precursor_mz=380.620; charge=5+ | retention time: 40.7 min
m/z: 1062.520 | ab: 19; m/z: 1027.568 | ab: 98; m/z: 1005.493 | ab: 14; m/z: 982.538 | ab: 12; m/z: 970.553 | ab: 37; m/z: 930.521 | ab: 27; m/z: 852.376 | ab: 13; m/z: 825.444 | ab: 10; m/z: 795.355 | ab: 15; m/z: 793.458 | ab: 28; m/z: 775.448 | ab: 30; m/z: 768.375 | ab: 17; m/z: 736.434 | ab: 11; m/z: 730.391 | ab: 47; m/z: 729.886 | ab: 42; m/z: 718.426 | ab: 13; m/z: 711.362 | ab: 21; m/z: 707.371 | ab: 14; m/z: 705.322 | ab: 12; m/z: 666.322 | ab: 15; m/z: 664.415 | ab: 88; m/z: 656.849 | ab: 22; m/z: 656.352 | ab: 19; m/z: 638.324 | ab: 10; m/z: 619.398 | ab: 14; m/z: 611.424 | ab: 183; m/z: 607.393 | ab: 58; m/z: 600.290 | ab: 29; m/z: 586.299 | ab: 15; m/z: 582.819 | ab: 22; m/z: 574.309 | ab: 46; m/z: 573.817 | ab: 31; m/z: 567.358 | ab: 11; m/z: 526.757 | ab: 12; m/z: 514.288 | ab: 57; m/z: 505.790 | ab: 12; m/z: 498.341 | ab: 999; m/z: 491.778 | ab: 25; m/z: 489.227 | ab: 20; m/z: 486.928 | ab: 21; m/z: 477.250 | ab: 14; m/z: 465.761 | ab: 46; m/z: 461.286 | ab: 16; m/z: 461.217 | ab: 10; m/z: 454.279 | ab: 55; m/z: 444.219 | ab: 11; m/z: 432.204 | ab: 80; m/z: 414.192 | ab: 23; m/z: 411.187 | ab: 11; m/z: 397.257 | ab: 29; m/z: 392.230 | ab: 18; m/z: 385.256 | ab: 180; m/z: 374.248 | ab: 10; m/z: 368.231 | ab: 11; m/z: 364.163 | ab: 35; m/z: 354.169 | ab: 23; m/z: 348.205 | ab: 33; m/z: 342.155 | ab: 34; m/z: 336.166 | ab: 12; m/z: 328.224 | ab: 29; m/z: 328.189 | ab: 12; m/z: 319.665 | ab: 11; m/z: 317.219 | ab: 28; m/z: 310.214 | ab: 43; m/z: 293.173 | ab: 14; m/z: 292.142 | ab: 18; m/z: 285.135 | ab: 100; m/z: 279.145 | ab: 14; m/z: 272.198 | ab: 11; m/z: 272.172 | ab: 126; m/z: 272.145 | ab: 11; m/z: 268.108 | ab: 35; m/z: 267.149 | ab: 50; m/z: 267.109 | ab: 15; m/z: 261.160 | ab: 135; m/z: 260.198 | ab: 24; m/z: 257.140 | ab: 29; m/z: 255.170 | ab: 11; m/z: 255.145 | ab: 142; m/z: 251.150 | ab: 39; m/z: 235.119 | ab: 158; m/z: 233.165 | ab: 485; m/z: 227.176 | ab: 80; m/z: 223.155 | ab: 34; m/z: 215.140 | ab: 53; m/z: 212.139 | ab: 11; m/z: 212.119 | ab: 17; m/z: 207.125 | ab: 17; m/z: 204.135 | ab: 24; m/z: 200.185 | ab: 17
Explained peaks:
| m/z | ion |
|---|---|
| 204.135 | y1 |
| 227.176 | b2 |
| 310.214 | b3-H2O |
| 317.219 | y2 |
| 328.224 | b3 |
| 454.279 | y3 |
| 465.761 | y7²⁺ |
| 486.928 | y11³⁺ |
| 514.288 | y8²⁺ |
| 567.358 | y4 |
| 573.817 | y9-H2O²⁺ |
| 574.309 | y9-NH3²⁺ |
| 582.819 | y9²⁺ |
| 656.352 | y10²⁺ |
| 656.849 | y10²⁺+i |
| 664.415 | y5 |
| 729.886 | y11²⁺ |
| 730.391 | y11²⁺+i |
| 775.448 | y6-H2O |
| 793.458 | y6 |
| 930.521 | y7 |
| 1027.568 | y8 |
Candidates:
  LLTLFFHPHEPIHIK[Carbamidomethyl] (prob. 35%)
  LLTLFFHPHEPIH[Carbamidomethyl]IK (prob. 35%)
The site of the modification is ambiguous.
Measured neutral mass: 1898.064 Da

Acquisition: The sample material stems from Galleria mellonella. Recorded for this sample: material: saliva; time: larva; medium: beeswax. Protease used: trypsin. Measured on Q Exactive HF.